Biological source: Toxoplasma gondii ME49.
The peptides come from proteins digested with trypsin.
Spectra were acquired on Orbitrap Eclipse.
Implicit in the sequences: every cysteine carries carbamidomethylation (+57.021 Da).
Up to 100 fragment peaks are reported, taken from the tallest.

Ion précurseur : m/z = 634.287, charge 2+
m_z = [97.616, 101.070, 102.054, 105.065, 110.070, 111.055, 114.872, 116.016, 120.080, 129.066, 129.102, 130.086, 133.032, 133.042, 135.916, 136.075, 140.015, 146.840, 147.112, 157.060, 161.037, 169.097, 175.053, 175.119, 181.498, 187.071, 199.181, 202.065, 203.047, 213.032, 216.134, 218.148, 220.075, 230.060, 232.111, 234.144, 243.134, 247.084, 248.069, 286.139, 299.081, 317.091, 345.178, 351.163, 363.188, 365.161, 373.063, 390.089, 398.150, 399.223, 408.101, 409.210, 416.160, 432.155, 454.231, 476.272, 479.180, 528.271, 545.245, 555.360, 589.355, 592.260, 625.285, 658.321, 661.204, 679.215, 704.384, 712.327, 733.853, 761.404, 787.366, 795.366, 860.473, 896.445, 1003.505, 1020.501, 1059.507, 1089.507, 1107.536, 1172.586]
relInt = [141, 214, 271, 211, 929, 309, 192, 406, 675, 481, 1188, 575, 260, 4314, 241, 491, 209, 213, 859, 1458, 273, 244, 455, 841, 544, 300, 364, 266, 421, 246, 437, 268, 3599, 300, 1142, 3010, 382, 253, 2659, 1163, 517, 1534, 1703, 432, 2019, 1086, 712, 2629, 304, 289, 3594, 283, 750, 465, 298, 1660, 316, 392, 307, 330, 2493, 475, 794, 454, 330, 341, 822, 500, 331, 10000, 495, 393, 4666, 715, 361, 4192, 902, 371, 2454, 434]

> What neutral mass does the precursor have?
Neutral mass = 2 × (m/z − 1.00728) = 1266.559 Da.

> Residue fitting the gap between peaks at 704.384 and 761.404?
gap=57.020; residue=glycine (G); residue mass=57.021

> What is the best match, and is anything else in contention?
CSCVGDLLESK 99%

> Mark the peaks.
761.404 -> y7, 860.473 -> y8, 133.042 -> a1, 1020.501 -> y9, 220.075 -> a2, 408.101 -> b3, 234.144 -> y2, 248.069 -> b2, 390.089 -> b3-18, 589.355 -> y5, 1107.536 -> y10, 363.188 -> y3, 345.178 -> y3-18, 476.272 -> y4, 129.102 -> y1-18, 286.139 -> int(GDL), 147.112 -> y1, 704.384 -> y6, 625.285 -> precursor-18(2+), 130.086 -> y1-17, 432.155 -> int(CVGD), 216.134 -> y2-18, 243.134 -> int(LE), 679.215 -> b6, 661.204 -> b6-18, 230.060 -> b2-18, 399.223 -> int(GDLL), 102.054 -> immonium E

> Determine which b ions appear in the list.
b2, b3 and b6.